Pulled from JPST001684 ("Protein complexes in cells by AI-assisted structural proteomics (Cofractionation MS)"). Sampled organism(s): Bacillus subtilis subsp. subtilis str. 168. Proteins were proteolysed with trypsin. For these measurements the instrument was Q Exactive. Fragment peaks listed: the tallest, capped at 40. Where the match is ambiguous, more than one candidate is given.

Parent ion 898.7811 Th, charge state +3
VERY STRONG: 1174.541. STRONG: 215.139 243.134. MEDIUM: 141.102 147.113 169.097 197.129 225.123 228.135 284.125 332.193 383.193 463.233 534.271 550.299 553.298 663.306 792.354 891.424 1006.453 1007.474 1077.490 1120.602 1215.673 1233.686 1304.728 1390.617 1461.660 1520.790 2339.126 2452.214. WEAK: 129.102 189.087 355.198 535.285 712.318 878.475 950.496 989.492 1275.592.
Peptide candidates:
#1 ELLNTLADHLLAN(+0.98)TPADVEEAMGQK, 0.99
Mods: deamidation on N13
Chemical formula: C115H188N30O42S
Intensity explained: 87%
Cleavages seen: 15 of 24
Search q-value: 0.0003
Protein: Elongation factor Ts (tsf, P80700)
Order not fixed by the main ion series: E1-L2, N4-L10, G23-Q24
Labelled peaks:
mz,ion
129.102,y1-H2O
141.102,internal-PA-CO
147.113,y1
169.097,internal-PA
215.139,a2
225.123,b2-H2O
228.135,internal-LN
243.134,b2
284.125,internal-PAD
332.193,y3
383.193,internal-PADV
463.233,y4
534.271,y5
553.298,b5-H2O
792.354,y7
891.424,y8
1006.453,y9
1077.490,y10
1120.602,b10
1174.541,y11
1215.673,b11-H2O
1233.686,b11
1275.592,y12
1304.728,b12
1390.617,y13
1461.660,y14
1520.790,b14
2339.126,y22
2452.214,y23